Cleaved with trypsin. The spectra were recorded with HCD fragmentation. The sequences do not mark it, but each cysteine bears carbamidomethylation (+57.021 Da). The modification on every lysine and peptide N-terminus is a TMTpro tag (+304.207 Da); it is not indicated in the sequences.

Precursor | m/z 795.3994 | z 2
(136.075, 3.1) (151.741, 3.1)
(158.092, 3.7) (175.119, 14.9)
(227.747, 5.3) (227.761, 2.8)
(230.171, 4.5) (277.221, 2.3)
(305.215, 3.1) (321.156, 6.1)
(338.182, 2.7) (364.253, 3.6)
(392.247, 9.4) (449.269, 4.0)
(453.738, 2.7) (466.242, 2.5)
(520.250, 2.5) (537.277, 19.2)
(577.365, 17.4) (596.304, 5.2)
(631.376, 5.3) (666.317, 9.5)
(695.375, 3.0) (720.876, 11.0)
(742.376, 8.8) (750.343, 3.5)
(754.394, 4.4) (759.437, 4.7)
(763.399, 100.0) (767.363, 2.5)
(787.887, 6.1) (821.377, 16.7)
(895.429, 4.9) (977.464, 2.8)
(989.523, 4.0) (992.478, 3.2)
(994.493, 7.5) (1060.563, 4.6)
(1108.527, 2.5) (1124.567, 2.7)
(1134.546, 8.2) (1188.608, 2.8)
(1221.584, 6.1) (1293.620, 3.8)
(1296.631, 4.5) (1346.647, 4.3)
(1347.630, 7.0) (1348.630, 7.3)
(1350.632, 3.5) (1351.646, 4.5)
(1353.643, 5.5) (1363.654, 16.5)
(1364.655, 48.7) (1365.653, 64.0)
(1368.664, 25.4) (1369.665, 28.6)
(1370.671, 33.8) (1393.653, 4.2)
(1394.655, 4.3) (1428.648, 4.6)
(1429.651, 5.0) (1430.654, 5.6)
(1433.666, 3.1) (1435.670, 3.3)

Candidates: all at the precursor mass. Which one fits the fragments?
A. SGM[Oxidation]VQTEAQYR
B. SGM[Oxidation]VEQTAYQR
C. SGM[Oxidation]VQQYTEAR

Candidate A.

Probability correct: 0.99
Matched peaks: imm(Y) at 136.075, y1-NH3 at 158.092, y1 at 175.119, whole tag at 305.215, y2-NH3 at 321.156, y2 at 338.182, a1 at 364.253, b1 at 392.247, b2 at 449.269, y3 at 466.242, y4-NH3 at 520.250, y4 at 537.277, b3 at 596.304, b4-CH4SO at 631.376, y5 at 666.317, b4 at 695.375, y6-NH3 at 750.343, b5-CH4SO at 759.437, precursor-CH4SO 2+ at 763.399, y6 at 767.363, y7 at 895.429, y8-NH3 at 977.464, b7-CH4SO at 989.523, y8 at 994.493, b8-CH4SO at 1060.563, b8 at 1124.567